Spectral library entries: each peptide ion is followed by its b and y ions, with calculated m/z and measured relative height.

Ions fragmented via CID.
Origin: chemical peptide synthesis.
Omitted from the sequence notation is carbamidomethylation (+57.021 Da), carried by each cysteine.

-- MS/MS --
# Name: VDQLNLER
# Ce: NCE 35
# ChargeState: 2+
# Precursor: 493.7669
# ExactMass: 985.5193
175.119 <131>(y_1) 215.103 <227>(b_2) 266.148 <7>(y_4^2) 304.162 <464>(y_2)
343.161 <361>(b_3) 386.719 <575>(y_6^2) 417.246 <316>(y_3) 444.233 <119>(y_7^2)
456.245 <325>(b_4) 531.289 <1000>(y_4) 570.288 <106>(b_5) 644.373 <736>(y_5)
683.372 <127>(b_6) 772.431 <602>(y_6) 812.415 <83>(b_7) 887.458 <189>(y_7)

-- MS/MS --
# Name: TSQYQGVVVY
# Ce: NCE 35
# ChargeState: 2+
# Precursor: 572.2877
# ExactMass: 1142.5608
182.081 <302>(y_1) 189.087 <3>(b_2) 281.150 <349>(y_2) 317.146 <19>(b_3)
380.218 <477>(y_3) 479.286 <28>(y_4) 480.209 <101>(b_4) 536.308 <264>(y_5)
608.267 <282>(b_5) 664.366 <111>(y_6) 665.289 <86>(b_6) 764.357 <994>(b_7)
827.430 <47>(y_7) 863.426 <723>(b_8) 955.488 <3>(y_8) 962.494 <1000>(b_9)

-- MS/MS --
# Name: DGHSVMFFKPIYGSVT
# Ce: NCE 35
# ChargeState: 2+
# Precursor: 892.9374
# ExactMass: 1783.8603
306.166 <8>(y_3) 310.115 <36>(b_3) 363.187 <7>(y_4) 397.147 <56>(b_4)
461.200 <13>(b_8^2) 496.215 <152>(b_5) 506.279 <7>(y_9^2) 525.247 <16>(b_9^2)
526.251 <86>(y_5) 627.255 <215>(b_6) 630.316 <61>(b_11^2) 639.335 <27>(y_6)
645.334 <24>(y_11^2) 694.868 <14>(y_12^2) 711.847 <84>(b_12^2) 736.388 <300>(y_7)
738.384 <66>(y_13^2) 740.358 <91>(b_13^2) 774.324 <349>(b_7) 783.874 <240>(b_14^2)
806.913 <109>(y_14^2) 833.408 <1000>(b_15^2) 835.424 <72>(y_15^2) 864.483 <401>(y_8)
921.392 <456>(b_8) 1011.551 <171>(y_9) 1049.487 <211>(b_9) 1146.540 <20>(b_10)
1158.619 <209>(y_10) 1259.624 <190>(b_11) 1289.660 <281>(y_11) 1388.728 <79>(y_12)
1422.688 <78>(b_12) 1475.760 <38>(y_13) 1479.709 <26>(b_13) 1566.741 <29>(b_14)
1612.819 <2>(y_14) 1669.841 <4>(y_15)

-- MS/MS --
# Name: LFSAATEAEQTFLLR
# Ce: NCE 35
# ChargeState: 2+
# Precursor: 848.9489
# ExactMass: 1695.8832
261.160 <32>(b_2) 288.203 <206>(y_2) 348.192 <24>(b_3) 401.287 <318>(y_3)
419.229 <25>(b_4) 490.266 <137>(b_5) 548.355 <505>(y_4) 591.314 <62>(b_6)
604.320 <26>(y_10^2) 649.403 <457>(y_5) 675.357 <31>(y_12^2) 718.873 <235>(y_13^2)
720.356 <202>(b_7) 777.462 <377>(y_6) 791.393 <261>(b_8) 792.407 <126>(y_14^2)
906.504 <656>(y_7) 920.436 <146>(b_9) 977.541 <1000>(y_8) 1048.495 <150>(b_10)
1106.584 <551>(y_9) 1149.542 <194>(b_11) 1207.632 <690>(y_10) 1278.669 <459>(y_11)
1296.611 <123>(b_12) 1349.706 <82>(y_12) 1409.695 <177>(b_13) 1436.738 <97>(y_13)
1522.779 <129>(b_14)

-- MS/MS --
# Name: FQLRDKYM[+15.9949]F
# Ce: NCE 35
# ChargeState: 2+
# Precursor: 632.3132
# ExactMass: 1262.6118
273.163 <1>(b_4^2) 276.134 <203>(b_2) 313.122 <189>(y_2) 330.677 <5>(b_5^2)
360.157 <1>(y_5^2) 389.218 <35>(b_3) 394.724 <26>(b_6^2) 438.208 <6>(y_6^2)
476.185 <458>(y_3) 476.256 <458>(b_7^2) 494.750 <117>(y_7^2) 545.319 <121>(b_4)
549.774 <605>(b_8^2) 558.779 <1000>(y_8^2) 604.280 <163>(y_4) 660.346 <271>(b_5)
719.307 <66>(y_5) 788.441 <703>(b_6) 875.408 <91>(y_6) 951.505 <460>(b_7)
988.492 <235>(y_7) 1098.540 <9>(b_8) 1116.551 <8>(y_8)

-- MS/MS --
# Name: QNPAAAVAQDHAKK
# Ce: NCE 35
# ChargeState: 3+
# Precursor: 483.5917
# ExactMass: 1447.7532
138.108 <1>(y_2^2) 147.113 <27>(y_1) 242.156 <95>(y_4^2) 243.109 <149>(b_2)
275.208 <19>(y_2) 299.669 <15>(y_5^2) 340.162 <9>(b_3) 346.245 <21>(y_3)
363.698 <11>(y_6^2) 399.217 <138>(y_7^2) 411.199 <16>(b_4) 448.751 <159>(y_8^2)
482.236 <1>(b_5) 483.304 <9>(y_4) 484.270 <2>(y_9^2) 519.788 <403>(y_10^2)
552.265 <15>(b_11^2) 553.273 <16>(b_6) 555.307 <125>(y_11^2) 598.331 <45>(y_5)
603.833 <1000>(y_12^2) 651.831 <92>(b_13^2) 652.341 <87>(b_7) 660.855 <125>(y_13^2)
723.378 <6>(b_8) 726.389 <33>(y_6) 797.426 <43>(y_7) 851.437 <4>(b_9)
896.495 <5>(y_8) 966.464 <7>(b_10) 967.532 <3>(y_9) 1038.569 <3>(y_10)

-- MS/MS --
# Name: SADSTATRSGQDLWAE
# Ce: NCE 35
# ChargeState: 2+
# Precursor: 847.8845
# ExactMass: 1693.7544
274.103 <6>(b_3) 361.135 <6>(b_4) 405.177 <170>(y_3) 439.204 <3>(b_9^2)
462.183 <11>(b_5) 467.715 <1>(b_10^2) 518.261 <36>(y_4) 531.254 <10>(y_9^2)
533.220 <19>(b_6) 581.778 <4>(y_10^2) 589.258 <29>(b_12^2) 633.288 <40>(y_5)
634.268 <28>(b_7) 645.800 <126>(b_13^2) 667.820 <17>(y_12^2) 711.336 <33>(y_13^2)
738.839 <1000>(b_14^2) 761.346 <46>(y_6) 768.850 <21>(y_14^2) 774.358 <572>(b_15^2)
790.369 <243>(b_8) 804.368 <13>(y_15^2) 818.368 <62>(y_7) 877.401 <81>(b_9)
905.400 <151>(y_8) 934.422 <56>(b_10) 1061.501 <60>(y_9) 1062.481 <180>(b_11)
1162.549 <67>(y_10) 1177.508 <100>(b_12) 1233.586 <47>(y_11) 1290.592 <601>(b_13)
1334.634 <17>(y_12) 1421.666 <4>(y_13) 1476.671 <97>(b_14) 1536.693 <1>(y_14)
1547.708 <4>(b_15)

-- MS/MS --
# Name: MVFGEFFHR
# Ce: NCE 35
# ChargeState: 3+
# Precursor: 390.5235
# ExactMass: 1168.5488
175.119 <13>(y_1) 230.127 <8>(y_3^2) 231.116 <158>(b_2) 303.661 <22>(y_4^2)
312.178 <39>(y_2) 368.182 <20>(y_5^2) 378.185 <72>(b_3) 396.693 <24>(y_6^2)
435.206 <2>(b_4) 459.246 <19>(y_3) 470.227 <1000>(y_7^2) 498.226 <3>(b_8^2)
519.761 <438>(y_8^2) 564.249 <6>(b_5) 606.315 <21>(y_4) 711.317 <3>(b_6)
735.357 <4>(y_5) 792.379 <7>(y_6) 858.385 <1>(b_7) 939.447 <1>(y_7)

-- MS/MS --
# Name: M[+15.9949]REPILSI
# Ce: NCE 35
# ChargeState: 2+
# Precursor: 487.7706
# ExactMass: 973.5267
219.134 <425>(y_2) 304.144 <13>(b_2) 322.165 <11>(b_5^2) 332.218 <142>(y_3)
378.707 <98>(b_6^2) 422.223 <1000>(b_7^2) 433.186 <40>(b_3) 445.302 <5>(y_4)
530.239 <7>(b_4) 542.355 <34>(y_5) 643.323 <346>(b_5) 671.397 <15>(y_6)
756.407 <847>(b_6) 827.499 <3>(y_7) 843.439 <169>(b_7)